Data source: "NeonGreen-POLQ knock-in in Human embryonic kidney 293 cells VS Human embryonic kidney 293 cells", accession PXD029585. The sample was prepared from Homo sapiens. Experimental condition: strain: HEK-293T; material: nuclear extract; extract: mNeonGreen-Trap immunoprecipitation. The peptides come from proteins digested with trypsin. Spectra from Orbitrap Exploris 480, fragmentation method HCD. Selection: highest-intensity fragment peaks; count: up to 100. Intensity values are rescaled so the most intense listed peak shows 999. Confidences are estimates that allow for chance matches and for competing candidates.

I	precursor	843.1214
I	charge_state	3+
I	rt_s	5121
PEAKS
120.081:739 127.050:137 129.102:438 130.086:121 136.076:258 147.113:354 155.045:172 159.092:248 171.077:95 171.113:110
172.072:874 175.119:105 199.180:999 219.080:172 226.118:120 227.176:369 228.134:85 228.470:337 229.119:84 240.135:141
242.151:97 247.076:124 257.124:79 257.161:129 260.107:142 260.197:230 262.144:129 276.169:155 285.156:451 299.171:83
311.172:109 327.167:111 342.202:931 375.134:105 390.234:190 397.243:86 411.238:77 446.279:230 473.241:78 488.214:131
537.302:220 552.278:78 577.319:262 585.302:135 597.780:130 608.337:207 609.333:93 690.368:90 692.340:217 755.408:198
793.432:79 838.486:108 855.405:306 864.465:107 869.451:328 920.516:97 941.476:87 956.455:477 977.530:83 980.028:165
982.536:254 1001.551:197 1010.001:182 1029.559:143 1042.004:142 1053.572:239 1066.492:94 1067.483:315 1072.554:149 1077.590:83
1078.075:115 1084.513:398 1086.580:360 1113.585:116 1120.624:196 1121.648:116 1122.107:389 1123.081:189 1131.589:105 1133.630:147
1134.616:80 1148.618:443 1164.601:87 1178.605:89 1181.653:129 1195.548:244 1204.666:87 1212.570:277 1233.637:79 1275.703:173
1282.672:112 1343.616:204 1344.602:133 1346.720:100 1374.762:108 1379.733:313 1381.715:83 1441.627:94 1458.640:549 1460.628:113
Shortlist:
1. GNLANVIRYFPTQALNFAFKDK | 99%
Mods: none
Theoretical neutral mass: 2526.3383 Da
Precursor error: +1.6 ppm
Intensity explained: 43%
Bonds covered: 18 of 21
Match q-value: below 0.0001
Peak identities: 147.11 = y1+ +K | 390.23 = y3+ +KD | 537.30 = y4+ +F | 608.34 = y5+ +A | 755.41 = y6+ +F | 869.45 = y7+ +N | 982.54 = y8+ +L | 1053.57 = y9+ +A | 1282.67 = y11+ +TQ | 1379.73 = y12+ +P | 690.37 = y12++ | 980.03 = y16++ | 1029.56 = y17++ +V | 1086.58 = y18++ +N | 1122.11 = y19++ +A | 172.07 = b2+ +GN | 285.16 = b3+ +L | 838.49 = b8+ | 1001.55 = b9+ +Y | 1148.62 = b10+ +F | 1346.72 = b12+ +PT | 129.10 = y1-H2O+ | 130.09 = y1-NH3+ | 1164.60 = y10-NH3+ | 1078.08 = y18-NH3++ | 1113.59 = y19-NH3++ | 155.05 = b2-NH3+ | 552.28 = b6-NH3+ | 411.24 = b8-NH3++ | 1131.59 = b10-NH3+ | 257.16 = a3+ | 1120.62 = a10+ | 228.13 = int. NL | 276.17 = int. FK | 299.17 = int. NLA | 327.17 = int. PTQ | 120.08 = immonium F | 136.08 = immonium Y
Likely interfering peptide: ILDMQQTYDMWLK/2 at m/z 842.91, with 227.18 = b2+ | 260.20 = y2+ | 342.20 = b3+ | 446.28 = y3+ | 473.24 = b4+ | 577.32 = y4+ | 692.34 = y5+ | 855.41 = y6+ | 956.46 = y7+ | 1084.51 = y8+ | 1212.57 = y9+ | 1343.62 = y10+ | 1458.64 = y11+